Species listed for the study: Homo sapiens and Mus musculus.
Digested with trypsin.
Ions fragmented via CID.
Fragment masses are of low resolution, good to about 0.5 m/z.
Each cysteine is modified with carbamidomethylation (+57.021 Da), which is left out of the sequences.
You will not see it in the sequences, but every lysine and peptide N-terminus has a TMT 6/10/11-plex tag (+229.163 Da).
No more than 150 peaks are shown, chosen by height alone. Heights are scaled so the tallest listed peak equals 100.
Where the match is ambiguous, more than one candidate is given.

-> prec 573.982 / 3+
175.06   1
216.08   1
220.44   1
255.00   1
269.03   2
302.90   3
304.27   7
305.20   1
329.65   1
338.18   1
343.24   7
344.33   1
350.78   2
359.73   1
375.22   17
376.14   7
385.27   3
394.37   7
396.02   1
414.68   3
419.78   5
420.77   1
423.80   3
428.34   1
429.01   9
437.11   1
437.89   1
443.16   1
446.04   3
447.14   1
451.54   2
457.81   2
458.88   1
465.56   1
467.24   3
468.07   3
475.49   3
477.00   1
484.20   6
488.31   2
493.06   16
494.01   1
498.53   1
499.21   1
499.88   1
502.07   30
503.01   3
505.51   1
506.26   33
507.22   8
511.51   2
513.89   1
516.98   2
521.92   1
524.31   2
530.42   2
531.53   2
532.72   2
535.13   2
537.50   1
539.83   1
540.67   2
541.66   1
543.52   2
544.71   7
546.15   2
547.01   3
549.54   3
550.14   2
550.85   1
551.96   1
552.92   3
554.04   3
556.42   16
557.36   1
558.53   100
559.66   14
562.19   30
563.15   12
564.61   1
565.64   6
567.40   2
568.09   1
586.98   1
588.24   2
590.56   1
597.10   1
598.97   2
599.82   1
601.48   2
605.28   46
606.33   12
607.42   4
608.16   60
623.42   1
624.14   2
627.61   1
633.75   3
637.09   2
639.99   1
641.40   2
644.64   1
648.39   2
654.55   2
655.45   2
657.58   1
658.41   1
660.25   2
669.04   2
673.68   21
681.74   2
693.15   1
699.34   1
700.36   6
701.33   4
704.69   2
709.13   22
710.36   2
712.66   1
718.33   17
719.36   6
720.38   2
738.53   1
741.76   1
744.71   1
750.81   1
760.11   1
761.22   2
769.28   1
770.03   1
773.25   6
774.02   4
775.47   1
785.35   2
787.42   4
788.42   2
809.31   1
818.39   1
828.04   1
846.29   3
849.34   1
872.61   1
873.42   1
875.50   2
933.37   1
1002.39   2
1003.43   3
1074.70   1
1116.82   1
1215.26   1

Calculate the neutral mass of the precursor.
M = (m/z − 1.00728) × 3 = 1718.924 Da.

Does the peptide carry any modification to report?
No, none to report.

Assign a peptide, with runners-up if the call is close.
LPPYSSQLVMAER, 99%

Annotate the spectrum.
y2 at 304.27, b1 at 343.24, y3 at 375.22, y7++ at 423.80, b6-H2O++ at 429.01, y8++ at 467.24, b7-H2O++ at 493.06, b7++ at 502.07, y4 at 506.26, y4 13C at 507.22, b8++ at 558.53, y5-NH3 at 588.24, y5 at 605.28, y5 13C at 606.33, b9++ at 608.16, b10++ at 673.68, b11++ at 709.13, y6 at 718.33, y6 13C at 719.36, b5 at 787.42, b5 13C at 788.42, y9-NH3 at 1003.43

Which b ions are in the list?
b1, b5, b7, b8, b9, b10 and b11.

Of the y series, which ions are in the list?
y2, y3, y4, y5, y6, y7 and y8.

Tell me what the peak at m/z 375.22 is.
The peak at m/z 375.22 comes from y3, that is, the last 3 residues (AER), charge 1+.